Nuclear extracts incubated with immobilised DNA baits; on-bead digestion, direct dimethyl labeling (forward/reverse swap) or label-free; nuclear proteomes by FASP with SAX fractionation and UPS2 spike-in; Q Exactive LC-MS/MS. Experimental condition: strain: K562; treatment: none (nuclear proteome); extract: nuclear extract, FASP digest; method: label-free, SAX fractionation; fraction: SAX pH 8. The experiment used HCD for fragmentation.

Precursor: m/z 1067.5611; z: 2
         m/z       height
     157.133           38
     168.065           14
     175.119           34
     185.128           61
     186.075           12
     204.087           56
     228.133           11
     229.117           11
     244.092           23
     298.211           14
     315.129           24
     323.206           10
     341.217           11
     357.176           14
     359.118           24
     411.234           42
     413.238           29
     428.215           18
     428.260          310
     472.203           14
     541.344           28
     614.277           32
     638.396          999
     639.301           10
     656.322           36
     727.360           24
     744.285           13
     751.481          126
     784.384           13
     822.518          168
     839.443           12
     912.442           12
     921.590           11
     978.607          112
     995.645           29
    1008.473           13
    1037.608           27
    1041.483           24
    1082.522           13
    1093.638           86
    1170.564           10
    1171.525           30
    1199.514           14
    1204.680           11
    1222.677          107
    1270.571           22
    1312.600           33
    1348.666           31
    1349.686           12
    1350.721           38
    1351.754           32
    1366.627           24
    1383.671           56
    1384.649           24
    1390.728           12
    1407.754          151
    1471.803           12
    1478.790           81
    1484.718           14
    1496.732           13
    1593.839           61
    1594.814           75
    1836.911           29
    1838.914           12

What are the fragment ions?
175.119 [y(1) +R]; 428.260 [y(4) +PGV]; 541.344 [y(5) +L]; 638.396 [y(6) +P]; 751.481 [y(7) +I]; 822.518 [y(8) +A]; 921.590 [y(9) +V]; 978.607 [y(10) +G]; 1093.638 [y(11) +D]; 1222.677 [y(12) +E]; 1350.721 [y(13) +Q]; 1407.754 [y(14) +G]; 1478.790 [y(15) +A]; 1836.911 [y(18) +DQD]; 185.128 [b(2) +AL]; 298.211 [b(3) +I]; 413.238 [b(4) +D]; 656.322 [b(6) +QD]; 727.360 [b(7) +A]; 784.384 [b(8) +G]; 912.442 [b(9) +Q]; 1041.483 [b(10) +E]; 1312.600 [b(13) +DGV]; 1496.732 [b(15) +AI]; 411.234 [y(4)-NH3]; 1390.728 [y(14)-NH3]; 639.301 [b(6)-NH3]; 157.133 [a(2)]; 228.133 [internal GVA]; 229.117 [internal ID]; 244.092 [internal DQ]; 315.129 [internal QDA]; 341.217 [internal GVAI]; 357.176 [internal IDQ]; 359.118 [internal DQD]; 472.203 [internal IDQD]

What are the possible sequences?
ALIDQDAGQEDGVAIPLPGVR
P(correct): 99%

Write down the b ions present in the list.
b2, b3, b4, b6, b7, b8, b9, b10, b13 and b15.